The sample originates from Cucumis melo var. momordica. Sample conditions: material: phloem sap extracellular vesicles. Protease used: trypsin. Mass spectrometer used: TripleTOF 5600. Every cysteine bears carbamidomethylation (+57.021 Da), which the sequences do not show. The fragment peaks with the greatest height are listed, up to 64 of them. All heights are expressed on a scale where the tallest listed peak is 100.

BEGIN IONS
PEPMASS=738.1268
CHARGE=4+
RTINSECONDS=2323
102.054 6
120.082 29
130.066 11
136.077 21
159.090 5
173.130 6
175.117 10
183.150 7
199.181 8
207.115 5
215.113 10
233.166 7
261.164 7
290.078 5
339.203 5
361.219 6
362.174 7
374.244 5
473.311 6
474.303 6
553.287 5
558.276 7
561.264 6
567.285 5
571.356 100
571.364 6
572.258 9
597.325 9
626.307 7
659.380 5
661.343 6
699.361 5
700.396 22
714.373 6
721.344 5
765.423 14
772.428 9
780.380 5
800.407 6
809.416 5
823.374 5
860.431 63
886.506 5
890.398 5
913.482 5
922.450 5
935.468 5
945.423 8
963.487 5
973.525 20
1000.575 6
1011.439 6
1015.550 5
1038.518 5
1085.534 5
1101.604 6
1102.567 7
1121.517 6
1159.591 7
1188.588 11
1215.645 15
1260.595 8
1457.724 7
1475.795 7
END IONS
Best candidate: VDFLNASSETITKQAELEICEPIVSR, probability 0.90
Modifications: only the fixed ones
Formula: C127H209N33O45S
Mass error: -0.7 ppm
Protein match: Agglutinin domain-containing protein (E5676_scaffold266G001170, A0A5A7TF97)
Residues: 270-295
Protein's organism: Cucumis melo
Fragment ions: 571.356 (y5+), 860.431 (y7+), 120.082 (imm(F)), 700.396 (y6+), 973.525 (y8+), 1215.645 (y10+), 175.117 (y1+), 1260.595 (b12-H2O+), 945.423 (b9-H2O+), 362.174 (b3+), 1102.567 (y9+), 474.303 (y4+), 361.219 (y3+), 102.054 (imm(E)), 699.361 (y12-H2O++), 1085.534 (y9-NH3+), 290.078 (internal CE)